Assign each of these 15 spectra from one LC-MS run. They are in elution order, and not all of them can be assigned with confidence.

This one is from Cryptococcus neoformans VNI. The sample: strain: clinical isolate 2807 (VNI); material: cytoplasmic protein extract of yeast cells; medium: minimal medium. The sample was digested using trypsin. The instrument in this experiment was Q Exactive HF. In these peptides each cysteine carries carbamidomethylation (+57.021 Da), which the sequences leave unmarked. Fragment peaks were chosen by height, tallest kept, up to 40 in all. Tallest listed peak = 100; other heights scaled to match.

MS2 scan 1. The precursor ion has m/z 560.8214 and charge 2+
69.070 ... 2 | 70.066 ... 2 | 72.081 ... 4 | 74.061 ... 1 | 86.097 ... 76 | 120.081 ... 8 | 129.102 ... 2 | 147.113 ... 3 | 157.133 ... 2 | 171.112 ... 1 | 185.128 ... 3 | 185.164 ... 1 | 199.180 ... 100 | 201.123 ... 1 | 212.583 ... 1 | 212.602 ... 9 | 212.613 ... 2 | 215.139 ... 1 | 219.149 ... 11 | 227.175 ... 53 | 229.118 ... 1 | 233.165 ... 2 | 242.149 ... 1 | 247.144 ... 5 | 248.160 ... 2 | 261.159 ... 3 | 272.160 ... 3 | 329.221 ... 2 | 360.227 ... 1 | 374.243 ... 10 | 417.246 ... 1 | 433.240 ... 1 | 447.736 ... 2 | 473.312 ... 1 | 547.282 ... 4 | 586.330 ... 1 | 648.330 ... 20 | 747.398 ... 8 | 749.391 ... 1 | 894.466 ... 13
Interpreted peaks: 72.08 imm(V) | 74.06 imm(T) | 86.10 imm(L/I) | 120.08 imm(F) | 129.10 y1-18 | 147.11 y1 | 199.18 a2 | 201.12 int VT | 219.15 int FV-28 | 227.18 b2 | 233.17 int IF-28 | 247.14 int FV | 248.16 y2 | 261.16 int IF | 360.23 int IFV | 374.24 b3 | 433.24 y4 | 447.74 y8^2 | 473.31 b4 | 547.28 y5 | 648.33 y6 | 747.40 y7 | 894.47 y8
Rank 1: IIFVTNNATK (very high, 99%)
Precursor mass error: -0.5 ppm
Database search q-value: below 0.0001
Taxon: Cryptococcus neoformans

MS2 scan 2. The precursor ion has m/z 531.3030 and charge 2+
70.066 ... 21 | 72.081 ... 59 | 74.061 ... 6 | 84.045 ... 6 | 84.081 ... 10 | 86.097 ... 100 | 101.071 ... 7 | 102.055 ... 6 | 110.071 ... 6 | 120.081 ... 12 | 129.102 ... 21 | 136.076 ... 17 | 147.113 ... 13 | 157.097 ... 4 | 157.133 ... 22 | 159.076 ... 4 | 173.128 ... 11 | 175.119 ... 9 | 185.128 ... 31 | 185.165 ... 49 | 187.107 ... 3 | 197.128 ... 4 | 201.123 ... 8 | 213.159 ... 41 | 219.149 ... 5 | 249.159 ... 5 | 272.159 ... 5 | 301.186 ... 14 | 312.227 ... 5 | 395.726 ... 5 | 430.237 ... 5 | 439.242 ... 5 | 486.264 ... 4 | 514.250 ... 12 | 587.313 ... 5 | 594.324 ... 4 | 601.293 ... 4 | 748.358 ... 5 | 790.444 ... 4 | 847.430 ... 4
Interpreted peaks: 70.07 imm(P) | 72.08 imm(V) | 74.06 imm(T) | 84.05 imm(Q-17) | 84.08 imm(K-17) | 86.10 imm(L/I) | 101.07 imm(Q) | 120.08 imm(F) | 129.10 y1-18 | 147.11 y1 | 157.13 a2 | 159.08 int AS | 185.13 b2 | 197.13 int PV | 272.16 b3 | 395.73 y7^2 | 430.24 y8-18^2 | 439.24 y8^2 | 594.32 y5 | 790.44 y7
Rank 1: IASPVQATFK (high, 90%)
Precursor mass error: -0.2 ppm
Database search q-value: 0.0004
Taxon: Cryptococcus neoformans

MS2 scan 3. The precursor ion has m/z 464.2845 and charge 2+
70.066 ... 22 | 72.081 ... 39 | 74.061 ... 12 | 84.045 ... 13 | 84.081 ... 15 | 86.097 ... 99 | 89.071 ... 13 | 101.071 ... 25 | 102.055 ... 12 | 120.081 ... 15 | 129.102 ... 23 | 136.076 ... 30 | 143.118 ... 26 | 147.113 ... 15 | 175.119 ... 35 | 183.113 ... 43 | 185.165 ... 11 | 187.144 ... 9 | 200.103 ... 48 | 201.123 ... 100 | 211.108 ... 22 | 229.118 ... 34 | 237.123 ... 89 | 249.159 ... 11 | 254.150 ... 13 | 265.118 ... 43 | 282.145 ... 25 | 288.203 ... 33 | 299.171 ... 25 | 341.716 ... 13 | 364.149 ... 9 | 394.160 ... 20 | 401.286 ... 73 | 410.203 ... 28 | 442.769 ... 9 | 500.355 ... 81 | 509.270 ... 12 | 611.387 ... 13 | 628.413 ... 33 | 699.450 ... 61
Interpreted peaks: 72.08 imm(V) | 84.05 imm(E-18) | 86.10 imm(L/I) | 101.07 imm(Q) | 102.06 a1 | 175.12 y1 | 200.10 int AQ | 201.12 a2 | 211.11 b2-18 | 229.12 b2 | 282.15 b3-18 | 288.20 y2 | 299.17 int VAQ | 341.72 y6-17^2 | 401.29 y3 | 410.20 b4-18 | 500.36 y4 | 509.27 b5-18 | 611.39 y5-17 | 628.41 y5 | 699.45 y6
Rank 1: EVAQVLLR (very high, 99%)
Precursor mass error: -0.5 ppm
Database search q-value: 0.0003
Taxon: Cryptococcus neoformans

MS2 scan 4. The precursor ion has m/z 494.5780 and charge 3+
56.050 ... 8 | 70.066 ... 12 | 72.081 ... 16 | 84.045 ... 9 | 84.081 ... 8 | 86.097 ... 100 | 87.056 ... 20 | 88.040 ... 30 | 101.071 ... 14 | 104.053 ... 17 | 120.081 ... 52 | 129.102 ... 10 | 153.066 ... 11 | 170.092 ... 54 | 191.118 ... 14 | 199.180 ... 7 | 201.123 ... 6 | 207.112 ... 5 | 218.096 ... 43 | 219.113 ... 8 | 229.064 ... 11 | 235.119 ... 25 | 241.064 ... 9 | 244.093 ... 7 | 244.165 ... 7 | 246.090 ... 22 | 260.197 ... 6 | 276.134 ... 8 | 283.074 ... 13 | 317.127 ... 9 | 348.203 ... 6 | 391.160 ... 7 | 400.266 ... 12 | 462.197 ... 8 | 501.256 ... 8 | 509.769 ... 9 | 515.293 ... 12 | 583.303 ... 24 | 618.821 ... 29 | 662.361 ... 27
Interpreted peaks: 70.07 imm(P) | 84.05 imm(Q-17) | 84.08 imm(K-17) | 86.10 imm(L/I) | 87.06 a1 | 88.04 imm(D) | 101.07 imm(Q) | 104.05 imm(M) | 120.08 imm(F) | 129.10 y1-18 | 191.12 int AF-28 | 218.10 a2 | 219.11 int AF | 229.06 b2-17 | 244.09 int QD | 244.17 y2 | 246.09 b2 | 276.13 int FQ | 317.13 b3 | 391.16 int FQD | 400.27 y3 | 462.20 int AFQD | 501.26 y8-17^2 | 509.77 y8^2 | 515.29 y4 | 583.30 y9^2 | 618.82 y10^2 | 662.36 y5
Rank 1: NMAFQDIFDRPK (very high, 99%)
Precursor mass error: -0.8 ppm
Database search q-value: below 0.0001
Taxon: Cryptococcus neoformans

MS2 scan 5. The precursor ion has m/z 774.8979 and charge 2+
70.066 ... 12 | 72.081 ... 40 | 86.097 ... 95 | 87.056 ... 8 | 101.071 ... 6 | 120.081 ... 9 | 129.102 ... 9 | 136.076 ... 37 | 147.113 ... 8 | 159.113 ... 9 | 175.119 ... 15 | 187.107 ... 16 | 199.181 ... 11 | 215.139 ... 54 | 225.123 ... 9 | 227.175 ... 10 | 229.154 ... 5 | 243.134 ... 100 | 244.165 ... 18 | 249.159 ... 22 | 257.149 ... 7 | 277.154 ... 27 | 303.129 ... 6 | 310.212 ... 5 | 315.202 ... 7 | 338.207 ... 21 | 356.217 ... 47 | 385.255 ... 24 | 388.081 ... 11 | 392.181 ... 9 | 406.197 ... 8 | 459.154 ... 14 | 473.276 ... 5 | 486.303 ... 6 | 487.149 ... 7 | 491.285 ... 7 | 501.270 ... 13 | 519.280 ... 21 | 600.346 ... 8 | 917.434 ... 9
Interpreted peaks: 70.07 imm(P) | 86.10 imm(L/I) | 87.06 imm(N) | 136.08 imm(Y) | 175.12 y1 | 199.18 int II-28 | 215.14 a2 | 225.12 b2-18 | 227.18 int II | 243.13 b2 | 249.16 int IY-28 | 277.15 int IY | 338.21 b3-18 | 356.22 b3 | 385.26 y3 | 392.18 int YLD | 486.30 y4 | 491.29 a4 | 501.27 b4-18 | 519.28 b4 | 600.35 y5 | 917.43 y8
Rank 1: EIIYLDSDNTPLR (very high, 99%)
Precursor mass error: -1.2 ppm
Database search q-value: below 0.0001
Taxon: Cryptococcus neoformans

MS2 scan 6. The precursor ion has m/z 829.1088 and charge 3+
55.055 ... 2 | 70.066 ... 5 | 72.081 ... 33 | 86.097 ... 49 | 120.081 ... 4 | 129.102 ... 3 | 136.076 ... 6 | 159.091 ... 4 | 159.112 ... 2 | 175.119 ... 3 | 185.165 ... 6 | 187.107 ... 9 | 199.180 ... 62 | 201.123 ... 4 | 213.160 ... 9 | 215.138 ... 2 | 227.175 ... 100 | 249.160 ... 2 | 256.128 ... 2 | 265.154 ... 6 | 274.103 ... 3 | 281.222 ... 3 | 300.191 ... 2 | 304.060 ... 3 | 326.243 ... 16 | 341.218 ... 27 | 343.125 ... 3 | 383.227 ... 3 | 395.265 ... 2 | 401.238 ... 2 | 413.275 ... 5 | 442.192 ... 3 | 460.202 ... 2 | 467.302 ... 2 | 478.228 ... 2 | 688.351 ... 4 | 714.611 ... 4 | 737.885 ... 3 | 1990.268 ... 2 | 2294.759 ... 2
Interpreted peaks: 70.07 imm(P) | 72.08 imm(V) | 86.10 imm(L/I) | 129.10 y1-18 | 159.09 imm(W) | 159.11 int VS-28 | 185.17 int LV-28 | 187.11 int VS | 199.18 a2 | 201.12 int LS | 213.16 int LV | 215.14 int TI | 227.18 b2 | 274.10 int DGT | 300.19 int LVS | 326.24 b3 | 341.22 y3 | 395.27 b4-18 | 413.28 b4
Rank 1: LLVSSWDGTIQLHDLSGPPQPPK (low, 60%)

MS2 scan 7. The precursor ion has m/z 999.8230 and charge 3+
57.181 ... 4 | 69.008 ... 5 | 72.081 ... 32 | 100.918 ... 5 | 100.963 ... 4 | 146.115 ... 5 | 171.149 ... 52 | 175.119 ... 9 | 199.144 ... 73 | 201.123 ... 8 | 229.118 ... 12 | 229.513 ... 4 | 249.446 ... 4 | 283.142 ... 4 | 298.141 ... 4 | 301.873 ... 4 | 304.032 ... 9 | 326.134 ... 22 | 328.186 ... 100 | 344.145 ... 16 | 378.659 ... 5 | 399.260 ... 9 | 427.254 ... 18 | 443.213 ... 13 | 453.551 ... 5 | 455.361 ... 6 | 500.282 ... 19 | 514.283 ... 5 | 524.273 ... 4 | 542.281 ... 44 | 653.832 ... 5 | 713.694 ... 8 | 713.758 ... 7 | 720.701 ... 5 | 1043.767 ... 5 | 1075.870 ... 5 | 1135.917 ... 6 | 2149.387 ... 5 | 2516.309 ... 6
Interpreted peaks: 72.08 imm(V) | 171.15 a2 | 175.12 y1 | 199.14 b2 | 201.12 int TV | 229.12 int VE | 326.13 int EVD-18 | 328.19 b3 | 344.15 int EVD | 399.26 a4 | 427.25 b4 | 443.21 int VEVD | 500.28 y4 | 514.28 a5 | 524.27 b5-18 | 542.28 b5
Rank 1: VVEVDPSPYCIVASETVIHTEGDPLDR (low, 60%)

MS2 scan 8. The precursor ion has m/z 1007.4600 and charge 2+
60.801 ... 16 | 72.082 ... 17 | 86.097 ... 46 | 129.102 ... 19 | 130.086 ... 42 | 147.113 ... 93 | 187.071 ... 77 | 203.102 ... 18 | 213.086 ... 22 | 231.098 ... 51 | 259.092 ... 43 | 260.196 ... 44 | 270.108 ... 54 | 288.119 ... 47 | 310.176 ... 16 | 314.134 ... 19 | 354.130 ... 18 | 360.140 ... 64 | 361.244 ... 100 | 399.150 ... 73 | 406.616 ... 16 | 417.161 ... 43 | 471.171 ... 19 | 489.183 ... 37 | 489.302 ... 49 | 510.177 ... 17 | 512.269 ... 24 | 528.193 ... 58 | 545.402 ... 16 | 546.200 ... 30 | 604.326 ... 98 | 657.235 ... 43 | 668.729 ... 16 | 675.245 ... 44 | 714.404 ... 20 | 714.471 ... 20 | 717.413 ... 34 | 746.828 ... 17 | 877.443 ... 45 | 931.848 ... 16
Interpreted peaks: 86.10 imm(L/I) | 129.10 y1-18 | 130.09 y1-17 | 147.11 y1 | 187.07 b2 | 203.10 int ET-28 | 213.09 int ET-18 | 231.10 int ET | 259.09 int EE | 260.20 y2 | 270.11 b3-18 | 288.12 b3 | 360.14 int ETE | 361.24 y3 | 399.15 b4-18 | 417.16 b4 | 489.18 int ETEE | 489.30 y4 | 528.19 b5-18 | 546.20 b5 | 604.33 y5 | 657.24 b6-18 | 675.25 b6 | 717.41 y6 | 877.44 y7
Rank 1: GETEEEYLWCIDQTLK (very high, 99%)
Precursor mass error: +0.9 ppm
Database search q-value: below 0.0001
Taxon: Cryptococcus neoformans

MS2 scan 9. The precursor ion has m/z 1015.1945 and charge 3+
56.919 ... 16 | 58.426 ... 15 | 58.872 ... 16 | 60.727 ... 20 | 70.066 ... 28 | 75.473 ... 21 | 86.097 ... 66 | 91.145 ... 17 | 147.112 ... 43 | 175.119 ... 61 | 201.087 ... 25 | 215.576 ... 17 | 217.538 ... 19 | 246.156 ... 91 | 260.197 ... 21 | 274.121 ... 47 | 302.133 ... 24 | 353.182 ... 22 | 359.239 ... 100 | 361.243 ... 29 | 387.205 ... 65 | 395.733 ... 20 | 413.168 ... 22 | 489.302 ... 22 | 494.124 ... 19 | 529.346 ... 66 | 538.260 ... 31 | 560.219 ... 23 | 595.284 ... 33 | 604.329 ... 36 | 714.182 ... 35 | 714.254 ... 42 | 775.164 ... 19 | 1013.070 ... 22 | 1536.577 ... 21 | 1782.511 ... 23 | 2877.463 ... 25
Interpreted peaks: 70.07 imm(P) | 86.10 imm(L/I) | 175.12 y1 | 246.16 y2 | 274.12 b2 | 353.18 int PPSA | 359.24 y3 | 387.21 b3 | 529.35 y5 | 538.26 int PPSAGQ
Rank 1: ICLIGDAAHAIPPSAGQGASQAIEDAGLLAR (low, 60%)

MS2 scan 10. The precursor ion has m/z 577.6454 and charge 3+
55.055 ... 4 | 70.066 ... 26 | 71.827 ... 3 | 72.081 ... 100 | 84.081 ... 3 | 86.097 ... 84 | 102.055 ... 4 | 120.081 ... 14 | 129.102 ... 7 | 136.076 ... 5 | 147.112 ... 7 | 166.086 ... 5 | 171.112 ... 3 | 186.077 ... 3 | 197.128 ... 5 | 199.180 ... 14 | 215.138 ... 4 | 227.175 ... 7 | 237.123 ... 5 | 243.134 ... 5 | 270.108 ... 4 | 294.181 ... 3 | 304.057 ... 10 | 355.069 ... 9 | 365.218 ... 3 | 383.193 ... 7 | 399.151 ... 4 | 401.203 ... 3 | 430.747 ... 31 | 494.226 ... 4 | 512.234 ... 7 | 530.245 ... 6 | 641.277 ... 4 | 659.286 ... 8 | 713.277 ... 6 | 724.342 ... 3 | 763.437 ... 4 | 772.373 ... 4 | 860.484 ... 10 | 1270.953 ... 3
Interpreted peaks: 70.07 imm(P) | 72.08 imm(V) | 84.08 imm(K-17) | 86.10 imm(L/I) | 102.06 a1 | 120.08 imm(F) | 129.10 y1-18 | 147.11 y1 | 197.13 int VP | 199.18 int LI-28 | 215.14 a2 | 227.18 int LI | 243.13 b2 | 270.11 int PGD | 294.18 y2 | 365.22 y3 | 383.19 int PGDL | 401.20 int IESA | 430.75 y8^2 | 512.23 b5-18 | 530.25 b5 | 641.28 b6-18 | 659.29 b6 | 763.44 y7 | 772.37 b7 | 860.48 y8
Rank 1: EIESAELVPGDLIAFK (very high, 99%)
Precursor mass error: +0.3 ppm
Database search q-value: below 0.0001
Taxon: Cryptococcus neoformans

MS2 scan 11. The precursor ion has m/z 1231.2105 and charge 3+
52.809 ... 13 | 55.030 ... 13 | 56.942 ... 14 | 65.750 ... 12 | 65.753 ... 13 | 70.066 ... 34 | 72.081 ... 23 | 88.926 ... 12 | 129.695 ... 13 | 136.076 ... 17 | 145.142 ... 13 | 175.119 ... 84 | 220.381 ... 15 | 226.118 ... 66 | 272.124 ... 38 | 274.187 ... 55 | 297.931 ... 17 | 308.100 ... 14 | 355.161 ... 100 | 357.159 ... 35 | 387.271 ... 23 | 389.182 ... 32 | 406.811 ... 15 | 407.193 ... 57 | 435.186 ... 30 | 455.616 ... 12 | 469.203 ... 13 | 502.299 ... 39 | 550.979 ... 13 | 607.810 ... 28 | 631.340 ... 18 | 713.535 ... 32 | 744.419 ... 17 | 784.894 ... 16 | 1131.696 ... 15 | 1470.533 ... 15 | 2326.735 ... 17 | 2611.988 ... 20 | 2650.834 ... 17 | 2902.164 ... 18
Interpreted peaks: 70.07 imm(P) | 72.08 imm(V) | 136.08 imm(Y) | 175.12 y1 | 226.12 int PQ | 272.12 b3 | 274.19 y2 | 355.16 int PQE | 357.16 int PCV | 387.27 y3 | 407.19 a4 | 435.19 b4 | 469.20 int ENPQ | 502.30 y4 | 607.81 y10^2 | 631.34 y5 | 744.42 y6 | 784.89 y13^2
Rank 1: VDGYPCVFYGDLYGCGGENPQEPMNQLEDIVR (high, 90%)
Precursor mass error: +0.9 ppm
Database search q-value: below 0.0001
Taxon: Cryptococcus neoformans

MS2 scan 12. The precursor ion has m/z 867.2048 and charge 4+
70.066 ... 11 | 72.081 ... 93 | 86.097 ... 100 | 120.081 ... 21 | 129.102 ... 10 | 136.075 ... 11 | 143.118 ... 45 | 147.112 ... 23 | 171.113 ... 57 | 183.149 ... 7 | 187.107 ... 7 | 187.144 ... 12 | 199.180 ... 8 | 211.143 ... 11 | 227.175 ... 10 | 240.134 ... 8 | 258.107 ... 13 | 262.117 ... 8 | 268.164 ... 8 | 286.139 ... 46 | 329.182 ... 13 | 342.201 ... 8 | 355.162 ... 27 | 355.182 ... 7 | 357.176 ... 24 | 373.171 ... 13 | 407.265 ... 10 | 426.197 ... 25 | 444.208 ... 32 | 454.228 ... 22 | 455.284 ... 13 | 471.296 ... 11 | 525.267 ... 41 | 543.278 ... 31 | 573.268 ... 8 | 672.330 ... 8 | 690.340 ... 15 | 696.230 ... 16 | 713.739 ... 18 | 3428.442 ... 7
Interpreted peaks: 70.07 imm(P) | 72.08 imm(V) | 86.10 imm(L/I) | 120.08 imm(F) | 129.10 y1-18 | 136.08 imm(Y) | 143.12 a2 | 147.11 y1 | 171.11 b2 | 183.15 int PL-28 | 187.11 int SV | 199.18 int LI-28 | 211.14 int PL | 227.18 int LI | 258.11 int ADA | 286.14 b3 | 329.18 a4 | 357.18 b4 | 373.17 int DASV | 407.27 y3 | 426.20 b5-18 | 444.21 b5 | 471.30 int FPLI | 525.27 b6-18 | 543.28 b6 | 672.33 b7-18 | 690.34 b7
Rank 1: VADASVFPLIPDCRIQNVVYMVGEKAADFIK (high, 90%)
Precursor mass error: +1.9 ppm
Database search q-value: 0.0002
Taxon: Cryptococcus neoformans

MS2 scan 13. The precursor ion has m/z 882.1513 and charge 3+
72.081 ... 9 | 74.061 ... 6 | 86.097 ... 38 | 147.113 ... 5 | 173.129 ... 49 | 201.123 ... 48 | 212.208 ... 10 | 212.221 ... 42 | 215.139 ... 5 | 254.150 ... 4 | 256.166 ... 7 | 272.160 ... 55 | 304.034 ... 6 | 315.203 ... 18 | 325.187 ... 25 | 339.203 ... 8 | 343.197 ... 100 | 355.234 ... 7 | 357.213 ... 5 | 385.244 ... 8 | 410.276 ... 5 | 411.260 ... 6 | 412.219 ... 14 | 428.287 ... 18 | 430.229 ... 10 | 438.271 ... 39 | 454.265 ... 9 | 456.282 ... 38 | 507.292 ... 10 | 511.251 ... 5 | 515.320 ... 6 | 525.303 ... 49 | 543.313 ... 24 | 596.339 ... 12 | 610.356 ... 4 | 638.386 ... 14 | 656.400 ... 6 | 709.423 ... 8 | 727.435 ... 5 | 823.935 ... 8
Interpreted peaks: 72.08 imm(V) | 74.06 y1^2 | 86.10 imm(L/I) | 147.11 y1 | 173.13 a2 | 201.12 b2 | 215.14 int TI | 254.15 b3-18 | 256.17 int AAI | 272.16 b3 | 315.20 a4 | 325.19 b4-18 | 343.20 b4 | 355.23 int VAAI | 385.24 int AISL | 428.29 a5 | 438.27 b5-18 | 456.28 b5 | 511.25 y4 | 515.32 a6 | 525.30 b6-18 | 543.31 b6 | 638.39 b7-18 | 656.40 b7 | 709.42 b8-18 | 727.44 b8 | 823.94 y15^2
Rank 1: TVAAISLATGIPTIASVMHSLVNSYK (high, 90%)
Precursor mass error: +0.6 ppm
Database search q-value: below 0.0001
Taxon: Cryptococcus neoformans

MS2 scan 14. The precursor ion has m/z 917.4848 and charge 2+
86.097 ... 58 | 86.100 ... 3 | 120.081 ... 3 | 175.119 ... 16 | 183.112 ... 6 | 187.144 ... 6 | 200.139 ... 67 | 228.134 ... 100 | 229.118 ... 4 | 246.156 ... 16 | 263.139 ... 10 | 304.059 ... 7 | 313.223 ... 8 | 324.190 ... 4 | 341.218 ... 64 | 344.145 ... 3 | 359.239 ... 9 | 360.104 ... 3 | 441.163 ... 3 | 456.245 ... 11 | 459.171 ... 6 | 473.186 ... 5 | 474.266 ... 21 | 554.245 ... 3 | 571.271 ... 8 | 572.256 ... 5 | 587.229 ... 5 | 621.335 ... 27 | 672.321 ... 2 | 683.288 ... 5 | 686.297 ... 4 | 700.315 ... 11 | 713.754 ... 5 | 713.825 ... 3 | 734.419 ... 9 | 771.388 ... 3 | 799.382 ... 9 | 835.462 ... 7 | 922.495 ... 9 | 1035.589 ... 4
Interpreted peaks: 86.10 imm(L/I) | 120.08 imm(F) | 175.12 y1 | 200.14 a2 | 228.13 b2 | 229.12 int ID | 246.16 y2 | 313.22 a3 | 324.19 b3-17 | 341.22 b3 | 344.15 int IDD | 359.24 y3 | 360.10 int DDE | 456.25 b4 | 459.17 int DDEV | 473.19 int IDDE | 474.27 y4 | 554.25 b5-17 | 571.27 b5 | 621.34 y5 | 672.32 a6 | 683.29 b6-17 | 700.32 b6 | 734.42 y6 | 771.39 a7 | 799.38 b7 | 835.46 y7 | 922.50 y8 | 1035.59 y9
Rank 1: NLIDDEVLSTLFDLAR (very high, 99%)
Precursor mass error: +1.7 ppm
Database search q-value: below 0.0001
Taxon: Cryptococcus neoformans

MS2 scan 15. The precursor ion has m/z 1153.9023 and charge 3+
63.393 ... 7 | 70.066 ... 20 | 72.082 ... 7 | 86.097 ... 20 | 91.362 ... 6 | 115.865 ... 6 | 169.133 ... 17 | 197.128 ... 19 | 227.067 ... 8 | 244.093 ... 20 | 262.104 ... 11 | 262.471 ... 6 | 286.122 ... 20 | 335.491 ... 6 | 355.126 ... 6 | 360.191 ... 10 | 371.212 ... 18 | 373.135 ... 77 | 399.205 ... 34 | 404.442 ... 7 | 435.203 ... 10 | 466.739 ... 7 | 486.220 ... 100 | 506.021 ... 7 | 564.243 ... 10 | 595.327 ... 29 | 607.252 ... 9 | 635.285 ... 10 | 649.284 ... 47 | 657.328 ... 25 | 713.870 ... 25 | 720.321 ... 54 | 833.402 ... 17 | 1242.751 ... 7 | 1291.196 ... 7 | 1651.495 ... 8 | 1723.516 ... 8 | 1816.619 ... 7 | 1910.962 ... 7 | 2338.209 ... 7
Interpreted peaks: 70.07 imm(P) | 72.08 imm(V) | 86.10 imm(L/I) | 169.13 int PV-28 | 197.13 int PV | 227.07 b2-18 | 244.09 int DQ | 286.12 int PMG | 355.13 b3-18 | 373.14 b3 | 399.21 int IPMG | 435.20 y3 | 486.22 b4 | 564.24 y4 | 595.33 int PMGLPV | 635.29 y5 | 649.28 b5 | 657.33 y12^2 | 720.32 b6 | 833.40 b7
Rank 1: [+42.0106]-SDQLYAIADFCLIPMGLPVPSVGPQIAECQK (high, 90%)
Precursor mass error: -2.1 ppm
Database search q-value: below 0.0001
Taxon: Cryptococcus neoformans